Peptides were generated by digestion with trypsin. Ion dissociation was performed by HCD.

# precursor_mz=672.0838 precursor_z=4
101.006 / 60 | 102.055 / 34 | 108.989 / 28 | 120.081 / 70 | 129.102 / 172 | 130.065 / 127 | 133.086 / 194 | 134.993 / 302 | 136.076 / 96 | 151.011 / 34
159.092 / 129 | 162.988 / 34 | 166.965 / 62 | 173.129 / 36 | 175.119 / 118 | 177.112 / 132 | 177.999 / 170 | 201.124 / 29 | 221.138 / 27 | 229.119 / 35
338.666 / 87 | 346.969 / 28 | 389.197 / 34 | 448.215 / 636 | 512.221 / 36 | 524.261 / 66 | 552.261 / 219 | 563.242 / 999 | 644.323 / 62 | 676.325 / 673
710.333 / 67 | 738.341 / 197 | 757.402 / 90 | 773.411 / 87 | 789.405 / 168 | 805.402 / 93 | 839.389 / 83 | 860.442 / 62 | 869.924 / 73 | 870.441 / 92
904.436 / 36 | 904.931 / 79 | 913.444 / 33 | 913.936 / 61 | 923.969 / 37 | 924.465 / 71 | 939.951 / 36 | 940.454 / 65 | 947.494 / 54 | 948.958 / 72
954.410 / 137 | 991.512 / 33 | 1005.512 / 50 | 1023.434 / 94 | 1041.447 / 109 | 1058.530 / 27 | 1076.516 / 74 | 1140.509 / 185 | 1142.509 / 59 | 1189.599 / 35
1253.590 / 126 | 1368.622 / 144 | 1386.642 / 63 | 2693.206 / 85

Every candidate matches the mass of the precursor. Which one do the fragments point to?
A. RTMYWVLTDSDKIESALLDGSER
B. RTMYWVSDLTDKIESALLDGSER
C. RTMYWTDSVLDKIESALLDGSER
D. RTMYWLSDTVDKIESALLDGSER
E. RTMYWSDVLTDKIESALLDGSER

C, namely RTMYWTDSVLDKIESALLDGSER. Counting the matched b and y ions gives 20 for A, 20 for B, 26 for C, 20 for D and 20 for E.

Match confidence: confident, 99%
Fragment ions:
  175.119 y1
  448.215 y4
  563.242 y5
  676.325 y6
  338.666 y6++
  789.405 y7
  860.442 y8
  947.494 y9
  1076.516 y10
  1189.599 y11
  773.411 y14++
  923.969 y17++
  389.197 b3
  552.261 b4
  738.341 b5
  839.389 b6
  954.410 b7
  1041.447 b8
  1140.509 b9
  1253.590 b10
  1368.622 b11
  805.402 b13++
  869.924 b14++
  913.444 b15++
  948.958 b16++
  1005.512 b17++
  1058.530 y10-H2O
  1023.434 b8-H2O
  512.221 b8-H2O++
  904.436 b15-H2O++
  904.931 b15-NH3++
  939.951 b16-H2O++
  940.454 b16-NH3++
  524.261 a4
  201.124 internal-LD-CO
  229.119 internal-LD
  102.055 imm. E
  136.076 imm. Y
  159.092 imm. W
  924.465 y17++ isotope